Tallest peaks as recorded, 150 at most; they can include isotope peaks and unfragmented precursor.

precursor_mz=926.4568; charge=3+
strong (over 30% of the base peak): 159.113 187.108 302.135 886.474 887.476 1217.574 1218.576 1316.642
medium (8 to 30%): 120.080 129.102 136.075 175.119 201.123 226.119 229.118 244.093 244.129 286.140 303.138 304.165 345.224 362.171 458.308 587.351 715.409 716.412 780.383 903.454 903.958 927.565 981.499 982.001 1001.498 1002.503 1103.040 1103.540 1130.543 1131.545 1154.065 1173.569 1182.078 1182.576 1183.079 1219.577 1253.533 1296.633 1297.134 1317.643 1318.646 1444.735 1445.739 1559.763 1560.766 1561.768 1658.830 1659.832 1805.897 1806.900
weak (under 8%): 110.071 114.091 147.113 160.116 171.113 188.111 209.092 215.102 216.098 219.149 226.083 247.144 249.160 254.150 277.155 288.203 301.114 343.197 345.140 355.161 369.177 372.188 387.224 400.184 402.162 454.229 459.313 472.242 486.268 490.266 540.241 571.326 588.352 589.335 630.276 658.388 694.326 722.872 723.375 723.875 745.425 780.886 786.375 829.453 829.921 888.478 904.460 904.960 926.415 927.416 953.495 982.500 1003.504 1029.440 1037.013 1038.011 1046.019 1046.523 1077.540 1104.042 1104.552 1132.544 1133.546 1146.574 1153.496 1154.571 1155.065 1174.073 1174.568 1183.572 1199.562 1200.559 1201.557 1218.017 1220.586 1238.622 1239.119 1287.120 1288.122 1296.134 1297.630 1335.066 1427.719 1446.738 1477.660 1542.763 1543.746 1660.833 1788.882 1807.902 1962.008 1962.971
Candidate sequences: {"SVDLGTNEGVFVDKVSEDGNGAEIGLR": "99%"}
Modified residues: none | Intensity explained: 85% | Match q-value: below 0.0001 | Order not shown by the fragments: S1-V2, G9-V10
Ions assigned: 120.08 = imm(F); 159.11 = a2; 160.12 = a2 isotope; 171.11 = int LG; 175.12 = y1; 187.11 = b2; 188.11 = b2 isotope; 201.12 = int DL-CO; 215.10 = int VD; 216.10 = int TN; 219.15 = int VF-CO; 226.08 = int NE-H2O; 229.12 = int DL; 244.09 = int NE; 244.13 = int DK; 247.14 = int VF; 286.14 = int DLG; 288.20 = y2; 301.11 = int NEG; 302.14 = b3; 303.14 = b3 isotope; 304.17 = int GVF; 343.20 = int VDK; 345.14 = int TNE; 345.22 = y3; 362.17 = int FVD; 400.18 = int NEGV; 402.16 = int GTNE; 454.23 = b5-H2O; 458.31 = y4; 459.31 = y4 isotope; 472.24 = b5; 490.27 = int FVDK; 587.35 = y5; 588.35 = y5 isotope; 658.39 = y6; 715.41 = y7; 716.41 = y7 isotope; 722.87 = y14++; 723.38 = y14++ isotope; 723.88 = y14++ 2nd isotope; 780.38 = y15++; 780.89 = y15++ isotope; 829.45 = y8; 829.92 = y16++; 886.47 = y9; 887.48 = y9 isotope; 888.48 = y9 2nd isotope; 903.45 = y17++; 903.96 = y17++ isotope; 904.46 = y17++ 2nd isotope; 904.96 = y17++ 3rd isotope; 981.50 = y19++; 982.00 = y19++ isotope; 982.50 = y19++ 2nd isotope; 1001.50 = y10; 1002.50 = y10 isotope; 1003.50 = y10 2nd isotope; 1037.01 = y20-H2O++; 1046.02 = y20++; 1046.52 = y20++ isotope; 1103.04 = y21++; 1103.54 = y21++ isotope; 1104.04 = y21++ 2nd isotope; 1104.55 = y21++ 3rd isotope; 1130.54 = y11; 1131.55 = y11 isotope; 1132.54 = y11 2nd isotope; 1133.55 = y11 3rd isotope; 1173.57 = y23-NH3++; 1174.07 = y23-NH3++ isotope; 1174.57 = y23-NH3++ 2nd isotope; 1182.08 = y23++; 1182.58 = y23++ isotope; 1183.08 = y23++ 2nd isotope; 1183.57 = y23++ 3rd isotope; 1199.56 = y12-H2O; 1200.56 = y12-NH3; 1201.56 = y12-NH3 isotope; 1217.57 = y12; 1218.58 = y12 isotope; 1219.58 = y12 2nd isotope; 1220.59 = y12 3rd isotope; 1238.62 = y24++; 1239.12 = y24++ isotope; 1287.12 = y25-H2O++; 1296.13 = y25++; 1296.63 = y25++ isotope; 1297.13 = y25++ 2nd isotope; 1297.63 = y25++ 3rd isotope; 1316.64 = y13; 1317.64 = y13 isotope; 1318.65 = y13 2nd isotope; 1427.72 = y14-NH3; 1444.74 = y14; 1445.74 = y14 isotope; 1446.74 = y14 2nd isotope; 1559.76 = y15; 1560.77 = y15 isotope; 1561.77 = y15 2nd isotope; 1658.83 = y16; 1659.83 = y16 isotope; 1660.83 = y16 2nd isotope; 1788.88 = y17-NH3; 1805.90 = y17; 1806.90 = y17 isotope; 1807.90 = y17 2nd isotope; 1962.01 = y19

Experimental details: The sample derives from Prevotella intermedia ATCC 25611 = DSM 20706. Sample conditions: strain: ATCC 25611; medium: brain-heart infusion and tryptic soy broth with hemin, vitamin K and cysteine; time: 24 h growth. Digested with trypsin. Run on Orbitrap Fusion Lumos.